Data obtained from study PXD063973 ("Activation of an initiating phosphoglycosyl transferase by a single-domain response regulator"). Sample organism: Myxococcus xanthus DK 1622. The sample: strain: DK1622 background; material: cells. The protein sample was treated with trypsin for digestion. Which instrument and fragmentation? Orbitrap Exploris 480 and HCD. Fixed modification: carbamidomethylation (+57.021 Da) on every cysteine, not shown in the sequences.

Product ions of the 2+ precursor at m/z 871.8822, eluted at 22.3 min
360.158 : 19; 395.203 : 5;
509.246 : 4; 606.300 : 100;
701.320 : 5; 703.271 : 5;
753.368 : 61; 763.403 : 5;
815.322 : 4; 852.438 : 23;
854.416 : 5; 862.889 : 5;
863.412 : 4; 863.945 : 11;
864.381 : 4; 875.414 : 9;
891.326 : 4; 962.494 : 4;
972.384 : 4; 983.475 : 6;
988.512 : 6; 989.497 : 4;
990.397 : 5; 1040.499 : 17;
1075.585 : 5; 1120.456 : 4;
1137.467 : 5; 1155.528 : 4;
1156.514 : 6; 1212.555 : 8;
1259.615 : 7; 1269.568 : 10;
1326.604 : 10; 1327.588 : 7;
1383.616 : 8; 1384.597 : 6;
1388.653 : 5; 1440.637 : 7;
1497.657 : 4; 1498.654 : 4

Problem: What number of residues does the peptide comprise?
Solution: The peptide has 19 residues.

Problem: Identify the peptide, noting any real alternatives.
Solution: ASSGGGGGGDGMVFPNYGR (confidence 0.99)

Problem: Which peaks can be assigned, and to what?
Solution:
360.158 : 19 [?]; 395.203 : 5 [y3+];
509.246 : 4 [y4+]; 606.300 : 100 [y5+];
701.320 : 5 [?]; 703.271 : 5 [b10+];
753.368 : 61 [y6+]; 763.403 : 5 [?];
815.322 : 4 [?]; 852.438 : 23 [y7+];
854.416 : 5 [?]; 862.889 : 5 [precursor-H2O++];
863.412 : 4 [?]; 863.945 : 11 [?];
864.381 : 4 [?]; 875.414 : 9 [?];
891.326 : 4 [b12+]; 962.494 : 4 [?];
972.384 : 4 [b13-H2O+]; 983.475 : 6 [y8+];
988.512 : 6 [?]; 989.497 : 4 [?];
990.397 : 5 [b13+]; 1040.499 : 17 [y9+];
1075.585 : 5 [?]; 1120.456 : 4 [?];
1137.467 : 5 [b14+]; 1155.528 : 4 [y10+];
1156.514 : 6 [?]; 1212.555 : 8 [y11+];
1259.615 : 7 [?]; 1269.568 : 10 [y12+];
1326.604 : 10 [y13+]; 1327.588 : 7 [?];
1383.616 : 8 [y14+]; 1384.597 : 6 [?];
1388.653 : 5 [?]; 1440.637 : 7 [y15+];
1497.657 : 4 [y16+]; 1498.654 : 4 [y16+ isotope]

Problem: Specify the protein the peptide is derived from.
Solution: Uncharacterized protein (MXAN_7354, Q1CVW1), residues 60 to 78.